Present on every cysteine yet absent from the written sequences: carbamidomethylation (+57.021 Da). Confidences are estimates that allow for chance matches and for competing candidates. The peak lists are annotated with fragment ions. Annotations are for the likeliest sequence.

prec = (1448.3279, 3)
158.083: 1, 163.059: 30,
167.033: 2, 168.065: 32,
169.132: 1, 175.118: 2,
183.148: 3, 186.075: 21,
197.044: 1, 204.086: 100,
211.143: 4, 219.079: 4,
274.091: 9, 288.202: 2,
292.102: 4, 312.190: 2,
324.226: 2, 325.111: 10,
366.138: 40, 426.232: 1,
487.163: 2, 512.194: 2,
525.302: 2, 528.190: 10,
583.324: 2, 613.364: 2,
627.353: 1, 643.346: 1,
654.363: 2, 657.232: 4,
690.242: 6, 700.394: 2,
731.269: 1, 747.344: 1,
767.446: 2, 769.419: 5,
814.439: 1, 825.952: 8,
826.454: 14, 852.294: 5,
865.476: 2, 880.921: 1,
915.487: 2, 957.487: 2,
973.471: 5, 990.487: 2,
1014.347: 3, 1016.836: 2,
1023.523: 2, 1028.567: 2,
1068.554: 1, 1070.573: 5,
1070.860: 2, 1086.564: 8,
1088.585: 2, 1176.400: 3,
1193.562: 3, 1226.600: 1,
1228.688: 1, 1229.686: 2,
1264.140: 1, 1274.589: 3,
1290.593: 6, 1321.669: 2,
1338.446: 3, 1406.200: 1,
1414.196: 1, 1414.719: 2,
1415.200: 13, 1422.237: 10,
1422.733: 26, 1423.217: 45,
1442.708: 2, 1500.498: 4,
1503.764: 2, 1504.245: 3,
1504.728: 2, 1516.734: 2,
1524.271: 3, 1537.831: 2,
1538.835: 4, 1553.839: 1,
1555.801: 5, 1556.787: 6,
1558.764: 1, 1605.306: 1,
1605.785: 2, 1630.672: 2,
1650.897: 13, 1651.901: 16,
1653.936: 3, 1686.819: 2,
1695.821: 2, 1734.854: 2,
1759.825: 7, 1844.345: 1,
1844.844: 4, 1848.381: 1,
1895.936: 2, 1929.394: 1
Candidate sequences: not identified

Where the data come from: Cleaved with trypsin. Dissociation method: HCD.